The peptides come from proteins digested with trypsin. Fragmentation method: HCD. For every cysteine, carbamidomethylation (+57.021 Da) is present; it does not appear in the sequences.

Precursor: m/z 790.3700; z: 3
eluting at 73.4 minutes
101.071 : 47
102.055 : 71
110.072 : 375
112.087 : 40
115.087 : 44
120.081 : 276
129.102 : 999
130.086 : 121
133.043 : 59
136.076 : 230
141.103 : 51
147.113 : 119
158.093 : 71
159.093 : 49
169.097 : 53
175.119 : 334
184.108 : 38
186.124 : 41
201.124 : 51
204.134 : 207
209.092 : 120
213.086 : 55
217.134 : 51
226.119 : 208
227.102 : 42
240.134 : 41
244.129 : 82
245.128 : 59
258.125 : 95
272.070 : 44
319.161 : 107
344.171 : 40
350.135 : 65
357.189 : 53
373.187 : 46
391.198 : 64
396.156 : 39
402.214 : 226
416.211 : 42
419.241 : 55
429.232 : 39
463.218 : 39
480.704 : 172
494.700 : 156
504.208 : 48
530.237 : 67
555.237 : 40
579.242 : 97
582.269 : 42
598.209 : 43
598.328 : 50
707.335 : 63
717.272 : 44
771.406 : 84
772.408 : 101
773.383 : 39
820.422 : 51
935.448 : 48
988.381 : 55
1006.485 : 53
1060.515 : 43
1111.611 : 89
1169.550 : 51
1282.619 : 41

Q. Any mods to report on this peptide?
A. Yes; deamidation on N18.

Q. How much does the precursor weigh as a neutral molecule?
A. From (m/z − 1.00728) × 3 we get 2368.088 Da.

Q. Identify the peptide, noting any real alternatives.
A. DKFNECGHVLYADIKMEN(deam)GK (99%)

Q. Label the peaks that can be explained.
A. 102.055 [imm E]; 110.072 [imm H]; 120.081 [imm F]; 129.102 [y1-H2O]; 130.086 [y1-NH3]; 133.043 [imm C(cam)]; 136.076 [imm Y]; 147.113 [y1]; 186.124 [y2-H2O]; 204.134 [y2]; 226.119 [b2-H2O]; 227.102 [b2-NH3]; 244.129 [b2]; 319.161 [y3]; 350.135 [int(YAD)]; 373.187 [b3-H2O]; 391.198 [b3]; 463.218 [int(LYAD)]; 494.700 [b8(2+)]; 504.208 [int(KMEN(deam))]; 579.242 [y5]; 707.335 [y6]; 820.422 [y7]; 935.448 [y8]; 1006.485 [y9]; 1169.550 [y10]; 1282.619 [y11]

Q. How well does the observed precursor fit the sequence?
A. Error in ppm: +2.3 (calculated m/z 790.3682).

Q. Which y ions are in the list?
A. y1, y2, y3, y5, y6, y7, y8, y9, y10 and y11.

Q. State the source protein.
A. Heterogeneous nuclear ribonucleoprotein M (HNRNPM, P52272), residues 671 to 690.